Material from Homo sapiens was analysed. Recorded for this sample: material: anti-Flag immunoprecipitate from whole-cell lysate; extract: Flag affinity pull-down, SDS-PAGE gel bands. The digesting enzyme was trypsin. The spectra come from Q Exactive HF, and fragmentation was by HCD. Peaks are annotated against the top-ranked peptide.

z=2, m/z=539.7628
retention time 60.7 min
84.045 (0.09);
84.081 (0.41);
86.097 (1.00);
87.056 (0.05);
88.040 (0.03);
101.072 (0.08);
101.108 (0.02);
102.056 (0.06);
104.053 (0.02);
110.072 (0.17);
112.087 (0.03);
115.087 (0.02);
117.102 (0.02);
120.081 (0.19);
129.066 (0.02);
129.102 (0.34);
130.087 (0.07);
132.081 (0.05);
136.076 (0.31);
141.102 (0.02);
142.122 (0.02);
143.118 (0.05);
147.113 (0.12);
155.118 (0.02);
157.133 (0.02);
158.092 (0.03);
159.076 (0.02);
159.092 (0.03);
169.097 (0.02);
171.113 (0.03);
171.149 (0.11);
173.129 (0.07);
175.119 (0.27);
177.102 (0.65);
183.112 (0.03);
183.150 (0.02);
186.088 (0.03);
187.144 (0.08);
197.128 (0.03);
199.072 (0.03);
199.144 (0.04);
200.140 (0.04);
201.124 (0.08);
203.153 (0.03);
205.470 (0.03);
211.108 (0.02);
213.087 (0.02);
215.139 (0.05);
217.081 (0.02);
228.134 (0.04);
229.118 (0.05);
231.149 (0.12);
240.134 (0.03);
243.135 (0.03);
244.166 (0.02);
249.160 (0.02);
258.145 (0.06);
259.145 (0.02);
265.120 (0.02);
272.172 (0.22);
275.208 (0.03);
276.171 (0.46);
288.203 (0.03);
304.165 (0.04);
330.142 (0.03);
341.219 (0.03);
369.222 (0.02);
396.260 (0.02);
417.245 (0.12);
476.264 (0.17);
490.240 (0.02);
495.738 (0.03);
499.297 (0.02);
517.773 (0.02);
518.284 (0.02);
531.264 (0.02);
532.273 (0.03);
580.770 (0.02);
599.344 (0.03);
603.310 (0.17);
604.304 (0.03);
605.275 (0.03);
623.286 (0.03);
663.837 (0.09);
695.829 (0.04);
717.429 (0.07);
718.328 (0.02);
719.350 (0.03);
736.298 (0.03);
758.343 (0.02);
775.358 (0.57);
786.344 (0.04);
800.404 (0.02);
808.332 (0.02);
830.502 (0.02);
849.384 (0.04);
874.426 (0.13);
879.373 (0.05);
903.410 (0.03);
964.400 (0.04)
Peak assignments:
| m/z | ion |
|---|---|
| 175.119 | y1 |
| 417.245 | y3 |
| 532.273 | y4 |
| 603.310 | y5 |
| 874.426 | y8 |
| 304.165 | b2 |
| 775.358 | b7 |
| 158.092 | y1-NH3 |
| 177.102 | a1 |
| 276.171 | a2 |
| 201.124 | internal DL-CO |
| 215.139 | internal LE-CO |
| 229.118 | internal DL |
| 243.135 | internal LE |
| 84.045 | imm. E-H2O |
| 86.097 | imm. L/I |
| 88.040 | imm. D |
| 102.056 | imm. E |
| 112.087 | imm. R-NH3 |
| 120.081 | imm. F |
Peptide: [Carbamidomethyl]-FVGDADLER 0.85
Modified residues: carbamidomethylation on the N-terminus
Chemical formula: C46H71N13O17
Calculated mass: 1077.5091 Da
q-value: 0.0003
Protein match: Catenin delta-1 (CTNND1, O60716)
Species: Homo sapiens
Precursor neutral mass: 1077.511 Da
Stretches of unproven order: G3-D4